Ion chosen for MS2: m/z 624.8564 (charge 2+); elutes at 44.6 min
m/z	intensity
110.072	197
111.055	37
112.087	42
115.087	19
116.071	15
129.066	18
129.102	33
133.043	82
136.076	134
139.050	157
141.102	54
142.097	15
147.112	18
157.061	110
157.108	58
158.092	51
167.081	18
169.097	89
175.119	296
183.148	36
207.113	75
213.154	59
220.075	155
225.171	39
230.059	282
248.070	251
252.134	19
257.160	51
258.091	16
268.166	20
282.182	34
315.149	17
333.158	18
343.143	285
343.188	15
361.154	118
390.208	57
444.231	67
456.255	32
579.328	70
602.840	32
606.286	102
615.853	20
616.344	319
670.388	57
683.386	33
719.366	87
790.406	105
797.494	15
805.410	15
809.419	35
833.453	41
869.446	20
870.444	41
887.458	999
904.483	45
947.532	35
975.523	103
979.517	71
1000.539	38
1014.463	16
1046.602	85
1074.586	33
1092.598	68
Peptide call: RLGLTEYAAVR
How sure: 0.99
Not ruled out: none in contention
PTMs: none | Molecular formula: C55H93N17O16 | Mass error: -0.3 ppm | Matched intensity: 48% | Protein's organism: Dreissena polymorpha | Measured neutral mass: 1247.698 Da | Order not fixed by the main ion series: G3-L4, T5-E6
Peak annotations: imm. R-NH3 = 112.087, imm. Y = 136.076, y1-H2O = 157.108, y1-NH3 = 158.092, y1 = 175.119, y2-NH3 = 257.160, b8-NH3 2+ = 444.231, y5 = 579.328, precursor-H2O 2+ = 615.853, precursor-NH3 2+ = 616.344, b6 = 670.388, y7 = 809.419, b7 = 833.453, b8-NH3 = 887.458, b8 = 904.483, a9 = 947.532, b9 = 975.523, y9 = 979.517, a10 = 1046.602, b10 = 1074.586, y10 = 1092.598
Probable second peptide in the scan: C[Carbamidomethyl]SIPALSENTR, 2+, precursor 624.31. Ions: b2 = 248.070, b3 = 361.154, y3 = 390.208, y5 = 606.286, y6 = 719.366, y7 = 790.406, y9 = 1000.539

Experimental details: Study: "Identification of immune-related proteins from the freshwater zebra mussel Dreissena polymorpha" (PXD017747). Sample from Dreissena polymorpha. Protein cleavage by trypsin. The experiment used Q Exactive HF as its mass spectrometer.